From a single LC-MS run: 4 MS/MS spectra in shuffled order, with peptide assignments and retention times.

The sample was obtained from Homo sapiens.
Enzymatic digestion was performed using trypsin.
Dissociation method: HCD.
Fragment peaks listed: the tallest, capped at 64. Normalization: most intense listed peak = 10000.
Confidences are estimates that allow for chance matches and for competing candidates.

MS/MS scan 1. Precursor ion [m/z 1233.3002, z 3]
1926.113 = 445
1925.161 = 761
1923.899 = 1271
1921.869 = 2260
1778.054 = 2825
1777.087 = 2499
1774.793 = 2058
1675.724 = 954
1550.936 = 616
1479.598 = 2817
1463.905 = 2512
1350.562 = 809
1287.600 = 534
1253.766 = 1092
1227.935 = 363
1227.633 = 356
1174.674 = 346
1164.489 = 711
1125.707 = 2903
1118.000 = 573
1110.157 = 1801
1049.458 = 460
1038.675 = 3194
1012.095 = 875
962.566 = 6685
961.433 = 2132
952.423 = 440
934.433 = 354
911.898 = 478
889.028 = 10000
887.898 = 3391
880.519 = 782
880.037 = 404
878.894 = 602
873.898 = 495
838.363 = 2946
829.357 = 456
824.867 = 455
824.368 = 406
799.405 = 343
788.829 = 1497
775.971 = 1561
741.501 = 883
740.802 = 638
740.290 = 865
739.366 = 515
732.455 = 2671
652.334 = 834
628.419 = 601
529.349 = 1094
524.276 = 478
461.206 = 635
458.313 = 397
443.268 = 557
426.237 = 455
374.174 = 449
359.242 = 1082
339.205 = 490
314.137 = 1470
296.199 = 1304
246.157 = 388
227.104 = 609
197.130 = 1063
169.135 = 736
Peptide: FVAERDSEDDGEEPVVFPESPLQSPTVLVAVLAR
Confidence in the match: 99%
Matched peaks:
169.135 internal PV-CO
197.130 internal PV
227.104 internal EP
246.157 y2
296.199 internal PVV
314.137 internal PES
339.205 internal PLQ
359.242 y3
374.174 internal FPE
426.237 internal SPLQ
443.268 internal PVVF
458.313 y4
461.206 internal FPES
524.276 internal PESPL
529.349 y5
628.419 y6
652.334 internal PESPLQ
732.455 y14^2
741.501 y7
775.971 y15^2
788.829 b14^2
829.357 b15-H2O^2
838.363 b15^2
878.894 b16-H2O^2
887.898 b16^2
889.028 y17^2
934.433 b8
952.423 b17-H2O^2
961.433 b17^2
1012.095 y19^2
1038.675 y10
1049.458 b9
1110.157 y21^2
1118.000 b20^2
1125.707 y11
1164.489 b10
1174.674 y22^2
1227.633 p-NH3^3
1253.766 y12
1350.562 b12
1463.905 y14
1479.598 b13
1550.936 y15
1675.724 b15
1774.793 b16
1921.869 b17
tR = 56.6 min

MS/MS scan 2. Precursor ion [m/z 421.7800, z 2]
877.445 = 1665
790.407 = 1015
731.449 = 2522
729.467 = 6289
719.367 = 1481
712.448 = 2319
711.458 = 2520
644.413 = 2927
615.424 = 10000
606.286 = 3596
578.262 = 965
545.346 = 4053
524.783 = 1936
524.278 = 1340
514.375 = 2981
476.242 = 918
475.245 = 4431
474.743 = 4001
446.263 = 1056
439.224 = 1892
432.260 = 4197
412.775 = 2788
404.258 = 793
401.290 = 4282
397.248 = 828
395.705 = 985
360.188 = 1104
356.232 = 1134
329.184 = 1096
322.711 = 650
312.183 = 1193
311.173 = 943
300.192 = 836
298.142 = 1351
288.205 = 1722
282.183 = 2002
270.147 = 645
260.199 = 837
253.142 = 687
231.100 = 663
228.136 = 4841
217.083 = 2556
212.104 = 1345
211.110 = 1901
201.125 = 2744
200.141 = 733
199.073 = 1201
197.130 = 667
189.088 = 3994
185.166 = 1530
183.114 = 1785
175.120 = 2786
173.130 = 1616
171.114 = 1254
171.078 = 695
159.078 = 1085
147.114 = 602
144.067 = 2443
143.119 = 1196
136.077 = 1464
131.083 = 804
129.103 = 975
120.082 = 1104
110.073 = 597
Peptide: INTLILR
Confidence in the match: 95%
Matched peaks:
175.120 y1
200.141 a2
211.110 b2-NH3
228.136 b2
288.205 y2
311.173 b3-H2O
329.184 b3
356.232 y6-H2O^2
401.290 y3
412.775 p-H2O^2
514.375 y4
615.424 y5
711.458 y6-H2O
729.467 y6
Another precursor seems to contribute: DTVASALMYHR, charge 3, m/z 421.88; its peaks: b2 217.083, y3 475.245, y4 606.286, y5 719.367, y6 790.407, y7 877.445
tR = 36.8 min

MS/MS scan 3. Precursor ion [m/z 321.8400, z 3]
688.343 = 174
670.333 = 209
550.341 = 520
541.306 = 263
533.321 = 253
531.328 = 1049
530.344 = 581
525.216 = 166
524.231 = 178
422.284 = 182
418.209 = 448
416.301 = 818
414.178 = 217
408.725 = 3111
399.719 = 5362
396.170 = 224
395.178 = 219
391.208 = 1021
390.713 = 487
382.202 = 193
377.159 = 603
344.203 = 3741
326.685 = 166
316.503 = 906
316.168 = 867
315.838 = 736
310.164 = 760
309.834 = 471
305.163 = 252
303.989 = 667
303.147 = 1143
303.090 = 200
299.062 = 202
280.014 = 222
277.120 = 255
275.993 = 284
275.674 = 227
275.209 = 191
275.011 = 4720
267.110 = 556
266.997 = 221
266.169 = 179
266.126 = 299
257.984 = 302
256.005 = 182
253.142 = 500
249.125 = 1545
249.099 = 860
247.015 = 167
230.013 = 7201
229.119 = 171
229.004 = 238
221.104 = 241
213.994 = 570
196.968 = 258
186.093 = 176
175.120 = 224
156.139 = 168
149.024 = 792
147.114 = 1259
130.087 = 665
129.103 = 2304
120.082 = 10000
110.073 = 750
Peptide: FEHQFKK
Confidence in the match: 90%
Matched peaks:
110.073 Imm-H
120.082 Imm-F
129.103 y1-H2O
130.087 y1-NH3
147.114 y1
249.099 internal EH-H2O
249.125 a2
266.126 internal HQ
267.110 internal EH
275.209 y2
275.674 y4^2
277.120 b2
315.838 p-H2O^3
316.168 p-NH3^3
316.503 p-NH3^3 13C
344.203 y5^2
396.170 b3-H2O
399.719 y6-H2O^2
408.725 y6^2
414.178 b3
422.284 y3
524.231 b4-H2O
525.216 b4-NH3
550.341 y4
tR = 21.2 min

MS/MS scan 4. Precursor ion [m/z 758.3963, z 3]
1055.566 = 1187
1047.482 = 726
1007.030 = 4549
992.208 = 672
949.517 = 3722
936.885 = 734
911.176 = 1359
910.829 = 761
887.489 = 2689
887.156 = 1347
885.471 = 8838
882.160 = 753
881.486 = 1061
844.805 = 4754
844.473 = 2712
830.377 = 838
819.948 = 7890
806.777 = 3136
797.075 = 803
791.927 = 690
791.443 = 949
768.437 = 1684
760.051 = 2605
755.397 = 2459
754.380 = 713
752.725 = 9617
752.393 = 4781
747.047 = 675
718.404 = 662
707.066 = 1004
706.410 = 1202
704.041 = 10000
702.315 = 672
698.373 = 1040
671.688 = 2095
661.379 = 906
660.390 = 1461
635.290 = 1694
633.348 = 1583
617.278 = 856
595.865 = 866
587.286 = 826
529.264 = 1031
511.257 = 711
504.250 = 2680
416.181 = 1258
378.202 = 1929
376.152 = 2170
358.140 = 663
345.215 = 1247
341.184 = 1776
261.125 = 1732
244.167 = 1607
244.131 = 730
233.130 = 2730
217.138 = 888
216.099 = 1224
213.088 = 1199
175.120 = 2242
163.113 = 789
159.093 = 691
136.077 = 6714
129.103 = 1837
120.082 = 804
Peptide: YPDKMGFDEIFMINLKRR
Confidence in the match: 99%
Matched peaks:
120.082 Imm-F
136.077 Imm-Y
175.120 y1
213.088 internal PD
233.130 a2
244.131 internal DK
261.125 b2
341.184 internal PDK
358.140 b3-H2O
376.152 b3
504.250 b4
595.865 y9^2
617.278 b5-H2O
633.348 y15^3
635.290 b5
660.390 y10^2
671.688 y16^3
704.041 y17^3
752.393 p-H2O^3
752.725 p-NH3^3
791.443 y12^2
819.948 y13^2
885.471 y14^2
949.517 y15^2
1007.030 y16^2
1055.566 y17^2
tR = 52.9 min